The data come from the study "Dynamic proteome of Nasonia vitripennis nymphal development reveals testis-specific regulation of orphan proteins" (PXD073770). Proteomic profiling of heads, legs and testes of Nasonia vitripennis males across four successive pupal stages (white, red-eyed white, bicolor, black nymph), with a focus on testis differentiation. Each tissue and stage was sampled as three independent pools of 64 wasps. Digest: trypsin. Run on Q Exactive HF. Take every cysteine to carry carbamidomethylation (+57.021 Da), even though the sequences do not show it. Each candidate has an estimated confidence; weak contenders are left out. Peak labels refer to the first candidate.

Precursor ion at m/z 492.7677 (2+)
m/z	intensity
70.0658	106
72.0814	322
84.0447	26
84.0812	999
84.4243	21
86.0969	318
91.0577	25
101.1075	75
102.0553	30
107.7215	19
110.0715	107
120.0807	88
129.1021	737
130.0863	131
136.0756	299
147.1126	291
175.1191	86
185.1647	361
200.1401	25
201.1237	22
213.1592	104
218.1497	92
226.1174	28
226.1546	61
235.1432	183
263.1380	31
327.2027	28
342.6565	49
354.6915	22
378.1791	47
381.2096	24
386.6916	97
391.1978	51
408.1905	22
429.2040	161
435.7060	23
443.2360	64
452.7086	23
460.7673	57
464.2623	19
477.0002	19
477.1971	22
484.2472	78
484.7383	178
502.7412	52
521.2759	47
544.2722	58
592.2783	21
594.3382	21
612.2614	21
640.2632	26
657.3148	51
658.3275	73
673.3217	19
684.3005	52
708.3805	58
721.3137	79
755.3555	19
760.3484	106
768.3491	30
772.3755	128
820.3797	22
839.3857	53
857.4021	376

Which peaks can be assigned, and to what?
m/z 147.11: y1
m/z 408.19: y3
m/z 521.28: y4
m/z 658.33: y5
m/z 772.38: y6
m/z 386.69: y6^2
m/z 443.24: y7^2
m/z 213.16: b2
m/z 327.20: b3
m/z 464.26: b4
m/z 129.10: y1-18
m/z 130.09: y1-17
m/z 594.34: y5-64
m/z 708.38: y6-64
m/z 755.36: y6-17
m/z 354.69: y6-64^2
m/z 378.18: y6-17^2
m/z 185.16: a2
m/z 460.77: precursor-64^2
m/z 72.08: imm V
m/z 84.08: imm K-17
m/z 86.10: imm L/I
m/z 101.11: imm K
m/z 110.07: imm H

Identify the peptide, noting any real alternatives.
VINHLM(+15.99)NK (99%)
Likely co-fragmented peptide: KPSEYYAK, 2+, precursor 493.25. Ions: y2 218.15, b2 226.15, y3 381.21, y4 544.27, y5 673.32, y6 760.35, y7 857.40